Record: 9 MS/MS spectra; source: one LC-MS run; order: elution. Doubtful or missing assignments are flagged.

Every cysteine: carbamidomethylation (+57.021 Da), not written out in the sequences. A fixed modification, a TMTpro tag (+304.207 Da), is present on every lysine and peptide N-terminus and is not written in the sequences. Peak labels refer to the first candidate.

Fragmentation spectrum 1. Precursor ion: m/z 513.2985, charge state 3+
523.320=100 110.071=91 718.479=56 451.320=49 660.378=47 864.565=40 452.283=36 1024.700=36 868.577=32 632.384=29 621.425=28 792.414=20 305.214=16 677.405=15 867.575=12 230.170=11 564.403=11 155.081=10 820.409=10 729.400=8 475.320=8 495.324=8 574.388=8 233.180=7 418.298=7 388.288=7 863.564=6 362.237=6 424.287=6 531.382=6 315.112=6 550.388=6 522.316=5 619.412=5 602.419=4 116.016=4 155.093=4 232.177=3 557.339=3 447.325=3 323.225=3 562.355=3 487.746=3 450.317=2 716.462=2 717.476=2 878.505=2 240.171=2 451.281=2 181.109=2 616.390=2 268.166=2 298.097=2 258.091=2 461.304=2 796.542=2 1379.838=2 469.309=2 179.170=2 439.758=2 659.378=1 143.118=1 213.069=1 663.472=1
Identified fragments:
451.320: y1 +K
564.403: y2 +I
621.425: y3 +G
718.479: y4 +P
878.505: y5 +C
439.758: y5++
452.283: b1 +F
523.320: b2 +A
660.378: b3 +H
820.409: b4 +C
487.746: b6++ +PG
424.287: a1
495.324: a2
632.384: a3
792.414: a4
155.081: int PG
258.091: int CP
268.166: int PGI
298.097: int HC
315.112: int CPG
110.071: imm(H)
305.214: cleaved tag
Peptide candidates:
#1 FAHCPGIK, 0.99
Backbone bonds with an ion: 7 of 7
Precursor neutral mass: 1536.874 Da
Cleavage: one end was not made by the enzyme

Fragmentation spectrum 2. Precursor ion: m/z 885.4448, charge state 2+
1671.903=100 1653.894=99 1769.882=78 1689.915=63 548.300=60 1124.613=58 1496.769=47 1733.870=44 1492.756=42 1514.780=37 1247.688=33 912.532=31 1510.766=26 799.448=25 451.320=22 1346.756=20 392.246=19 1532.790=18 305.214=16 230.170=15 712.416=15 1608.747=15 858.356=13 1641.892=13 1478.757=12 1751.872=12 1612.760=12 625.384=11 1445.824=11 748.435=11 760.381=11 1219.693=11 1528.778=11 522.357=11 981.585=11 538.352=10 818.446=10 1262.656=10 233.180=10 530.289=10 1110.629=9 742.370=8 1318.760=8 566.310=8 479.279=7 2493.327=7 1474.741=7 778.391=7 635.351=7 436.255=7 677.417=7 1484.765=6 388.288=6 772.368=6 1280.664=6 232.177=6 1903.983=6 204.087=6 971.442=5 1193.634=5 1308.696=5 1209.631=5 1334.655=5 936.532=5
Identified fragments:
451.320: y1 +K
538.352: y2 +S
625.384: y3 +S
712.416: y4 +S
799.448: y5 +S
912.532: y6 +L
1124.613: y8 +PD
392.246: b1 +S
479.279: b2 +S
858.356: b5 +S(ph)PD
971.442: b6 +L
1193.634: y9-H3PO4
1280.664: y10-H3PO4
548.300: b3-H3PO4
760.381: b5-H3PO4
1769.882: parent
305.214: cleaved tag
Peptide candidates:
#1 SSS(ph)PDLSSSSK, 0.99
Backbone bonds with an ion: 9 of 10
Precursor neutral mass: 1768.875 Da

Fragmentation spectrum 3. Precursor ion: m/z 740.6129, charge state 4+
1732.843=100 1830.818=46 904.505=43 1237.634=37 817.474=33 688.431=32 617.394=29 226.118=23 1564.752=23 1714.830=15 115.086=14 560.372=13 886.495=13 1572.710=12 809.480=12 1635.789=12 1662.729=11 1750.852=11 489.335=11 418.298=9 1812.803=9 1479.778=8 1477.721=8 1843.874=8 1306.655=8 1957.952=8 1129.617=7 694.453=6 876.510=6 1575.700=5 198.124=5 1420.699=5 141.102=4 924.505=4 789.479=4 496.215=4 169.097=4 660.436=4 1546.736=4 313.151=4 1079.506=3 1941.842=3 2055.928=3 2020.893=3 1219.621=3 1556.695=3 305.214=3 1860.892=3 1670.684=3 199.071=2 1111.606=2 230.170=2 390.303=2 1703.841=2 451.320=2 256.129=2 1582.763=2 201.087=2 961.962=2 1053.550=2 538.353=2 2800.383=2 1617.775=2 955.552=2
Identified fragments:
451.320: y1 +K
538.353: y2 +S
694.453: y3 +R
809.480: y4 +D
924.505: y5 +D
1053.550: y6 +E
1237.634: y8 +PS
1575.700: y11 +GNS(ph)
1662.729: y12 +S
1830.818: y14 +PA
2055.928: y16 +PQ
418.298: b1 +L
489.335: b2 +A
560.372: b3 +A
617.394: b4 +G
688.431: b5 +A
817.474: b6 +E
904.505: b7 +S
1129.617: b9 +PQ
1219.621: y8-H2O
1306.655: y9-H3PO4
1420.699: y10-H3PO4
1477.721: y11-H3PO4
1564.752: y12-H3PO4
1635.789: y13-H3PO4
1732.843: y14-H3PO4
1812.803: y14-H2O
1860.892: y15-H3PO4
1941.842: y15-NH3
1957.952: y16-H3PO4
886.495: b7-H2O
1111.606: b9-H2O
390.303: a1
660.436: a5
789.479: a6
876.510: a7
141.102: int PA-CO
169.097: int PA
198.124: int PQ-CO
201.087: int AE
226.118: int PQ
256.129: int PAS
313.151: int SPQ
305.214: cleaved tag
Peptide candidates:
#1 LAAGAESPQPASGNS(ph)PSEDDRSK, 0.98
Backbone bonds with an ion: 17 of 22
Precursor neutral mass: 2958.422 Da

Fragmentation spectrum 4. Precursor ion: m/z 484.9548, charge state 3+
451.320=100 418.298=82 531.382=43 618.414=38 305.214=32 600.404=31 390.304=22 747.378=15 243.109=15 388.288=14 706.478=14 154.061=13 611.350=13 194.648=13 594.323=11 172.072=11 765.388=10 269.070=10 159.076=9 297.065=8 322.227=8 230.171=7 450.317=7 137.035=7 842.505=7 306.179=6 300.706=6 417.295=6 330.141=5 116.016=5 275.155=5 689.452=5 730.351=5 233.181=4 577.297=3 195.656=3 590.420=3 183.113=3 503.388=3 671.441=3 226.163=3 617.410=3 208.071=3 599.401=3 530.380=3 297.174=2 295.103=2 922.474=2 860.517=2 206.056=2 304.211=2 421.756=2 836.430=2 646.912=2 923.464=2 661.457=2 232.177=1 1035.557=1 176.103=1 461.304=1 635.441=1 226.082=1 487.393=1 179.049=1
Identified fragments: nothing assigned
Peptide candidates: unassigned
Precursor neutral mass: 1451.843 Da

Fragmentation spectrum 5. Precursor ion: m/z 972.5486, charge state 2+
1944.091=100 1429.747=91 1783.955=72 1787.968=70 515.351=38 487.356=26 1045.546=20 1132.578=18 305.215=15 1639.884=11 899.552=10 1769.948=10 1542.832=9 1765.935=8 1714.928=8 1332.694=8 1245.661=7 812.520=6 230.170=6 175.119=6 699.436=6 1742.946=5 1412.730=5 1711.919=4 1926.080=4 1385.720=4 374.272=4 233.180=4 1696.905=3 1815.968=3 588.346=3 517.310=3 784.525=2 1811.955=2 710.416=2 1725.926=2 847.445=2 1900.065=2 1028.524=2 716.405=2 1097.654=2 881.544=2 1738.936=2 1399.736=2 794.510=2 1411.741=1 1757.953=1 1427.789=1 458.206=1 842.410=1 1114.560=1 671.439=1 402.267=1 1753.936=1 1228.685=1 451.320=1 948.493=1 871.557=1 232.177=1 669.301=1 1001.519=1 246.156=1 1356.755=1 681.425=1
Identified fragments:
175.119: y1 +R
246.156: y2 +A
517.310: y5 +GTI
588.346: y6 +A
716.405: y7 +Q
847.445: y8 +M
948.493: y9 +T
1045.546: y10 +P
1132.578: y11 +S
1245.661: y12 +L
1332.694: y13 +S
1429.747: y14 +P
1542.832: y15 +L
402.267: b1 +P
515.351: b2 +L
699.436: b4 +PS
812.520: b5 +L
899.552: b6 +S
1097.654: b8 +PT
1228.685: b9 +M
1356.755: b10 +Q
1427.789: b11 +A
1028.524: y10-NH3
1114.560: y11-H2O
1411.741: y14-H2O
1412.730: y14-NH3
681.425: b4-H2O
794.510: b5-H2O
881.544: b6-H2O
374.272: a1
487.356: a2
671.439: a4
784.525: a5
871.557: a6
1944.091: parent
458.206: int PTMQ
305.215: cleaved tag
Peptide candidates:
#1 PLPSLSPTMQAGTIAR, 0.99
Backbone bonds with an ion: 13 of 15
Precursor neutral mass: 1943.083 Da
Cleavage: one end was not made by the enzyme

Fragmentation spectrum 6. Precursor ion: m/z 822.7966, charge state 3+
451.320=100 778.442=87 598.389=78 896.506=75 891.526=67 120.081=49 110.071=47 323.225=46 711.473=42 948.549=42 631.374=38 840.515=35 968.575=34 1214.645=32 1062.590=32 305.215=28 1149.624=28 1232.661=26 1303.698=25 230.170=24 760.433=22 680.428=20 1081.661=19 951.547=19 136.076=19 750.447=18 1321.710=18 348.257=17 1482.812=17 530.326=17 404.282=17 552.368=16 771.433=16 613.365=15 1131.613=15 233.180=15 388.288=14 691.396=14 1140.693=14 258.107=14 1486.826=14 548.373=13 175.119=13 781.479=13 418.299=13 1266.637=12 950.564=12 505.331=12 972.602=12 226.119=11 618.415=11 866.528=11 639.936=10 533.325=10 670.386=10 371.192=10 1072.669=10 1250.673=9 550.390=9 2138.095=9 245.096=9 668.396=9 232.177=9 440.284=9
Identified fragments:
451.320: y1 +K
552.368: y2 +T
680.428: y3 +Q
866.528: y5 +SV
404.282: b1 +V
505.331: b2 +T
618.415: b3 +L
781.479: b4 +Y
896.506: b5 +D
1266.637: b9-H2O
136.076: imm(Y)
305.215: cleaved tag
Peptide candidates:
#1 VTLYDPM(ox)SGVLTSVQTK as its M+3 isotope, 0.85
#2 VTLYDP(ox)MSGVLTSVQTK as its M+3 isotope, 0.10
These differ only in where the modification sits.
Backbone bonds with an ion: 9 of 16
Precursor neutral mass: 2465.368 Da (M+3 peak)

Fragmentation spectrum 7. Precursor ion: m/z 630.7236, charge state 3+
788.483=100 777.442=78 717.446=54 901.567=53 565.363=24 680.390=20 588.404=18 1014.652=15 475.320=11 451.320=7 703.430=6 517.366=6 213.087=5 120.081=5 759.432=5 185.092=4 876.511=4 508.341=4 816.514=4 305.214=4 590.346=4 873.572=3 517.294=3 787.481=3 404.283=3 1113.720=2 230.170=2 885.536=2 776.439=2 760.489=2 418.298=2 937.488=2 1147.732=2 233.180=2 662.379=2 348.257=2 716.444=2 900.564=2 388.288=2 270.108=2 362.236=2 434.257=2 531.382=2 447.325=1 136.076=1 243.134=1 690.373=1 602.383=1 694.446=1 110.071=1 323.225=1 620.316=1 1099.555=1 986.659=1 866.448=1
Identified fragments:
451.320: y1 +K
508.341: y2 +G
565.363: y3 +G
680.390: y4 +D
777.442: y5 +P
876.511: y6 +V
362.236: b1 +G
475.320: b2 +I
588.404: b3 +I
717.446: b4 +E
788.483: b5 +A
901.567: b6 +L
1014.652: b7 +L
1113.720: b8 +V
662.379: y4-H2O
759.432: y5-H2O
447.325: a2
760.489: a5
873.572: a6
986.659: a7
185.092: int PD-CO
213.087: int PD
243.134: int IE
270.108: int PDG
305.214: cleaved tag
Peptide candidates:
#1 GIIEALLVPDGGK, 0.99
Backbone bonds with an ion: 12 of 12
Precursor neutral mass: 1889.149 Da
Cleavage: one end was not made by the enzyme

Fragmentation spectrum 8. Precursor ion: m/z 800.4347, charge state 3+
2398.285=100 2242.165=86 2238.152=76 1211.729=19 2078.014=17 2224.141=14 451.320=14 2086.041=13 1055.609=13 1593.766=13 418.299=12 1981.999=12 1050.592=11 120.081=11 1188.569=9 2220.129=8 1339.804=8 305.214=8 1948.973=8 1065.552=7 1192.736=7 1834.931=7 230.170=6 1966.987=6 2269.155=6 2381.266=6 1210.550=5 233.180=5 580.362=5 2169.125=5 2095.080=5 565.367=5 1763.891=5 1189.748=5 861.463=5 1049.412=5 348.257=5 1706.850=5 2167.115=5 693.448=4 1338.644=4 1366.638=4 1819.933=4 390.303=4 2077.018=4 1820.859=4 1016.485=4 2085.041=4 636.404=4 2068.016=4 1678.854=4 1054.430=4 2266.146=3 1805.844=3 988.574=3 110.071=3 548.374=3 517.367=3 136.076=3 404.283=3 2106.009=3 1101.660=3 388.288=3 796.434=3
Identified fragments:
451.320: y1 +K
580.362: y2 +E
693.448: y3 +L
1189.748: y8
1763.891: y12
1834.931: y13 +A
1981.999: y14 +F
418.299: b1 +L
565.367: b2 +F
636.404: b3 +A
796.434: b4 +C
1210.550: b7 +YND(na)
1366.638: b9 +GV
1593.766: b11 +IN
1706.850: b12 +L
1819.933: b13 +L
1948.973: b14 +E
390.303: a1
1338.644: a9
1678.854: a12
120.081: imm(F)
136.076: imm(Y)
305.214: cleaved tag
Peptide candidates:
#1 LFACYNDGVINLLEK + a sodium ion in place of a proton (+21.982 Da) (site open), 0.90
Precursor neutral mass: 2398.282 Da

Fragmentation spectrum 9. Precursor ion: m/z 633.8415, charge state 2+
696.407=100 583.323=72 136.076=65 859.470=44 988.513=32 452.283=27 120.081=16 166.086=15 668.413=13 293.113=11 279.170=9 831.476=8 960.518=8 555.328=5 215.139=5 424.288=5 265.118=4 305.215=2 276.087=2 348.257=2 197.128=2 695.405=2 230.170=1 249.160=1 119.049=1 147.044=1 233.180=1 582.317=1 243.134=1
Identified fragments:
166.086: y1 +F
279.170: y2 +L
452.283: b1 +F
583.323: b2 +M
696.407: b3 +I
859.470: b4 +Y
988.513: b5 +E
424.288: a1
555.328: a2
668.413: a3
831.476: a4
960.518: a5
215.139: int EL-CO
243.134: int EL
265.118: int YE-CO
293.113: int YE
120.081: imm(F)
136.076: imm(Y)
305.215: cleaved tag
Peptide candidates:
#1 FMIYELF, 0.99
Backbone bonds with an ion: 6 of 6
Precursor neutral mass: 1265.668 Da
Cleavage: one end was not made by the enzyme

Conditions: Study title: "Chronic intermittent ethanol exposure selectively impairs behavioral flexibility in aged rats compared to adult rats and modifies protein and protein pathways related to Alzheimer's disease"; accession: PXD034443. This sample is of Rattus norvegicus origin. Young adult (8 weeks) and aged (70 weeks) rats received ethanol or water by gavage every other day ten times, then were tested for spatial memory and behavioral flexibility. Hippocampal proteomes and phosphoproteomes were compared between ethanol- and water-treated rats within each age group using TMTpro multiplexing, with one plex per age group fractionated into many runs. Recorded for this sample: material: hippocampus; time: aged (70 weeks old at start); tmt mix: ethanol gavage and water gavage rats; fraction: 15. Digestion was done with trypsin. The experiment used Q Exactive HF as its mass spectrometer.